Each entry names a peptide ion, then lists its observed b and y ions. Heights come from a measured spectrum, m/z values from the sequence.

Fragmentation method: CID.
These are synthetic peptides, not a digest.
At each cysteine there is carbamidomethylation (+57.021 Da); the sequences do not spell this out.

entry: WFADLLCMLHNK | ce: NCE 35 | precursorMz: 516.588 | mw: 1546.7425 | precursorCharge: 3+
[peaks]
147.113,1 (y1); 256.153,2 (y4^2);
261.156,55 (y2); 321.673,1 (y5^2);
334.155,10 (b2); 398.215,6 (y3);
401.689,19 (y6^2); 405.192,2 (b3);
458.231,36 (y7^2); 511.299,89 (y4);
514.773,2 (y8^2); 572.286,15 (y9^2);
607.805,100 (y10^2); 633.303,2 (b5);
642.339,5 (y5); 644.304,5 (b10^2);
681.339,62 (y11^2); 701.326,14 (b11^2);
746.387,8 (b6); 802.370,6 (y6);
906.418,1 (b7); 1143.565,1 (y9);
1287.601,1 (b10)
$$$$

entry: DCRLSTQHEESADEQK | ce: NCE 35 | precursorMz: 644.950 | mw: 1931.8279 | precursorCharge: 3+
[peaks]
260.124,2 (y4^2); 275.171,9 (y2);
276.065,4 (b2); 295.643,1 (y5^2);
367.169,3 (b6^2); 404.214,15 (y3);
431.198,3 (b7^2); 432.166,7 (b3);
468.201,3 (y8^2); 499.727,28 (b8^2);
519.241,10 (y4); 536.731,51 (y9^2);
545.250,16 (b4); 564.249,46 (b9^2);
600.760,34 (y10^2); 628.770,43 (b10^2);
632.282,41 (b5); 651.284,4 (y11^2);
672.286,10 (b11^2); 677.310,22 (y6);
694.800,11 (y12^2); 707.804,29 (b12^2);
733.330,4 (b6); 751.342,13 (y13^2);
765.318,99 (b13^2); 806.353,41 (y7);
829.839,100 (b14^2); 861.388,46 (b7);
893.868,37 (b15^2); 909.408,4 (y15^2);
935.395,38 (y8); 998.447,5 (b8);
1072.454,10 (y9); 1127.490,2 (b9);
1414.602,1 (b12)
$$$$

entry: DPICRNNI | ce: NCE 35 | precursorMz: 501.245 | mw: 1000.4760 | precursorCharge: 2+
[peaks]
213.087,27 (b2); 246.145,3 (y2);
326.171,27 (b3); 338.663,1 (y5^2);
360.188,2 (y3); 378.677,5 (b6^2);
395.205,37 (y6^2); 435.698,100 (b7^2);
443.732,28 (y7^2); 486.202,9 (b4);
516.289,18 (y4); 642.303,7 (b5);
676.320,91 (y5); 756.346,9 (b6);
789.404,47 (y6); 870.389,9 (b7);
886.456,1 (y7)
$$$$

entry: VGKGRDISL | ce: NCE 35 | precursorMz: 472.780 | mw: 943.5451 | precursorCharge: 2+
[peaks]
157.097,2 (b2); 219.134,18 (y2);
249.661,1 (b5^2); 285.192,6 (b3);
307.174,14 (b6^2); 330.687,1 (y6^2);
332.218,8 (y3); 342.214,4 (b4);
363.716,23 (b7^2); 394.735,58 (y7^2);
407.233,67 (b8^2); 423.246,100 (y8^2);
447.245,1 (y4); 498.315,3 (b5);
603.346,2 (y5); 613.342,30 (b6);
660.367,54 (y6); 726.426,26 (b7);
788.462,7 (y7); 813.458,8 (b8);
845.484,9 (y8)
$$$$

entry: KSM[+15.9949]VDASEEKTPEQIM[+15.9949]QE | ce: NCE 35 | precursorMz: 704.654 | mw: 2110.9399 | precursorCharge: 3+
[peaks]
276.119,11 (y2); 289.136,1 (b5^2);
363.170,1 (b3); 368.171,4 (b7^2);
423.154,20 (y3); 462.238,2 (b4);
497.213,4 (b9^2); 536.238,9 (y4);
560.271,5 (y9^2); 561.261,24 (b10^2);
577.265,4 (b5); 611.785,28 (b11^2);
624.792,100 (y10^2); 648.302,4 (b6);
660.311,6 (b12^2); 664.297,10 (y5);
689.314,8 (y11^2); 724.832,23 (b13^2);
732.830,2 (y12^2); 735.334,1 (b7);
768.348,1 (y13^2); 788.862,32 (b14^2);
793.340,11 (y6); 825.862,2 (y14^2);
845.404,94 (b15^2); 864.377,6 (b8);
875.396,2 (y15^2); 890.392,17 (y7);
918.921,90 (b16^2); 982.951,16 (b17^2);
991.440,22 (y8); 992.430,23 (y17^2);
993.419,14 (b9); 1119.535,1 (y9);
1121.514,1 (b10); 1248.578,1 (y10);
1377.620,1 (y11)
$$$$

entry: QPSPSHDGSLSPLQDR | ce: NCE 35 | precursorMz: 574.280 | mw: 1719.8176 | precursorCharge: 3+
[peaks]
175.119,1 (y1); 226.119,1 (b2);
266.148,1 (y4^2); 290.146,2 (y2);
313.151,1 (b3); 314.674,69 (y5^2);
317.651,1 (b6^2); 358.190,33 (y6^2);
375.164,1 (b7^2); 403.675,1 (b8^2);
410.203,1 (b4); 414.732,6 (y7^2);
418.204,9 (y3); 447.191,1 (b9^2);
458.248,1 (y8^2); 486.759,22 (y9^2);
497.235,1 (b5); 503.733,4 (b10^2);
531.289,11 (y4); 544.273,2 (y10^2);
547.249,5 (b11^2); 595.775,1 (b12^2);
612.802,1 (y11^2); 628.341,100 (y5);
652.318,1 (b13^2); 656.318,1 (y12^2);
704.844,3 (y13^2); 715.373,36 (y6);
716.347,16 (b14^2); 748.360,10 (y14^2);
749.321,2 (b7); 773.860,1 (b15^2);
796.887,1 (y15^2); 806.343,1 (b8);
828.457,4 (y7); 893.375,1 (b9);
915.489,1 (y8); 972.511,3 (y9);
1006.459,1 (b10); 1087.538,1 (y10)
$$$$

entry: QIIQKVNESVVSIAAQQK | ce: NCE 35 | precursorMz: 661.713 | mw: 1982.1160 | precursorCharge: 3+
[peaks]
202.119,1 (y3^2); 242.150,3 (b2);
275.171,6 (y2); 306.197,1 (b5^2);
329.698,2 (y6^2); 355.234,4 (b3);
373.214,4 (y7^2); 403.230,33 (y3);
422.748,11 (y8^2); 472.282,2 (y9^2);
474.267,100 (y4); 477.274,3 (b8^2);
483.293,7 (b4); 520.790,10 (b9^2);
545.304,100 (y5); 570.325,42 (b10^2);
580.320,3 (y11^2); 611.388,41 (b5);
619.859,33 (b11^2); 637.341,6 (y12^2);
658.388,3 (y6); 719.917,9 (b13^2);
745.420,80 (y7); 755.435,71 (b14^2);
790.954,47 (b15^2); 814.952,2 (y15^2);
824.499,1 (b7); 844.489,71 (y8);
854.983,22 (b16^2); 871.494,35 (y16^2);
928.036,1 (y17^2); 943.557,5 (y9);
953.541,3 (b8); 1030.589,4 (y10);
1040.573,2 (b9); 1139.642,9 (b10);
1159.632,1 (y11); 1238.710,1 (b11);
1273.675,1 (y12); 1438.826,1 (b13)
$$$$

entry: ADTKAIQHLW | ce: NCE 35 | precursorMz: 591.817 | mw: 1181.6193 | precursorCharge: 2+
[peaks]
187.071,2 (b2); 205.097,5 (y1);
244.129,1 (b5^2); 288.119,1 (b3);
318.181,8 (y2); 364.701,1 (b7^2);
384.214,1 (y6^2); 416.214,1 (b4);
433.230,24 (b8^2); 448.261,2 (y7^2);
455.240,7 (y3); 487.251,3 (b5);
489.772,100 (b9^2); 498.785,52 (y8^2);
556.298,4 (y9^2); 583.299,49 (y4);
600.335,2 (b6); 696.383,5 (y5);
728.394,12 (b7); 767.420,9 (y6);
865.453,13 (b8); 895.515,1 (y7);
978.537,5 (b9); 996.562,2 (y8)
$$$$

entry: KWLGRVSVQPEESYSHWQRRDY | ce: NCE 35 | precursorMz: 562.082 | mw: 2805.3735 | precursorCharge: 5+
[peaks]
182.081,5 (y1); 203.775,1 (y4^3);
227.108,6 (y3^2); 243.147,1 (b4^2);
276.501,1 (b7^3); 297.108,1 (y2);
305.159,1 (y4^2); 308.488,1 (y6^3);
309.524,1 (b8^3); 315.182,1 (b2);
321.198,1 (b5^2); 352.210,5 (b9^3);
354.174,1 (y7^3); 369.188,1 (y5^2);
370.732,1 (b6^2); 383.185,2 (y8^3);
384.561,1 (b10^3); 414.248,4 (b7^2);
427.575,6 (b11^3); 428.266,3 (b3);
437.539,3 (y9^3); 453.209,2 (y3);
462.228,8 (y6^2); 463.782,17 (b8^2);
466.550,11 (y10^3); 470.589,3 (b12^3);
485.287,1 (b4); 499.600,2 (b13^3);
527.811,100 (b9^2); 530.757,6 (y7^2);
553.954,8 (b14^3); 574.273,14 (y8^2);
576.338,5 (b10^2); 582.965,1 (b15^3);
584.929,45 (y13^3); 609.310,11 (y4);
628.651,1 (b16^3); 640.859,17 (b11^2);
655.805,14 (y9^2); 660.638,1 (y15^3);
689.649,2 (y16^3); 690.678,1 (b17^3);
699.321,42 (y10^2); 705.380,11 (b12^2);
722.672,2 (y17^3); 733.364,1 (b18^3);
737.369,1 (y5); 740.457,5 (b6);
748.896,4 (b13^2); 763.842,93 (y11^2);
785.398,1 (b19^3); 827.489,1 (b7);
828.363,6 (y12^2); 830.428,1 (b14^2);
831.407,3 (y20^3); 837.432,1 (b20^3);
876.890,29 (y13^2); 893.433,1 (y21^3);
923.448,2 (y6); 926.557,3 (b8);
942.474,4 (b16^2); 990.453,1 (y15^2);
1035.513,1 (b17^2); 1054.616,1 (b9);
1060.507,1 (y7); 1313.157,1 (b21^2)
$$$$